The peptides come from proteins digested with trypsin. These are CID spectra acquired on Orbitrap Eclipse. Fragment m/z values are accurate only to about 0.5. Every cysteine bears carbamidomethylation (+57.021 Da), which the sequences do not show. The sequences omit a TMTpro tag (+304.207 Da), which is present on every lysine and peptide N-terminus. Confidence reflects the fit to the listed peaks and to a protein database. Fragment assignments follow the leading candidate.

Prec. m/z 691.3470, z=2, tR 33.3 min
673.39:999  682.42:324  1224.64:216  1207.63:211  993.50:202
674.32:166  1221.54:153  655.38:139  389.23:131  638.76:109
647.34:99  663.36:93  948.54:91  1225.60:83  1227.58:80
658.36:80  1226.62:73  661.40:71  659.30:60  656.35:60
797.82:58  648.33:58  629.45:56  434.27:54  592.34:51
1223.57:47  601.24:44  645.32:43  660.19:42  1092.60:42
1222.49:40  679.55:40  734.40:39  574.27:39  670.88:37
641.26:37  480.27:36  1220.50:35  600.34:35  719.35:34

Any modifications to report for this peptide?
No, none.

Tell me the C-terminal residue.
R = arginine.

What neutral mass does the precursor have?
Evaluating 2 × (m/z − 1.00728) gives 1380.679 Da.

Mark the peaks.
389.23 (y3 +VDR); 719.35 (y7); 948.54 (y10 +SAA); 434.27 (b1 +E); 592.34 (b3 +SA); 663.36 (b4 +A); 734.40 (b5 +A); 993.50 (b8 +GSD); 1092.60 (b9 +V); 1207.63 (b10 +D); 645.32 (b4-H2O); 682.42 (precursor-H2O 2+)

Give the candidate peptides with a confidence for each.
  ESAAAGSDVDR, 99%

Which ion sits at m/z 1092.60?
m/z 1092.60 corresponds to b9, i.e. the first 9 residues (ESAAAGSDV), charge 1+.

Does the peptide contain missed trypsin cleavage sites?
None.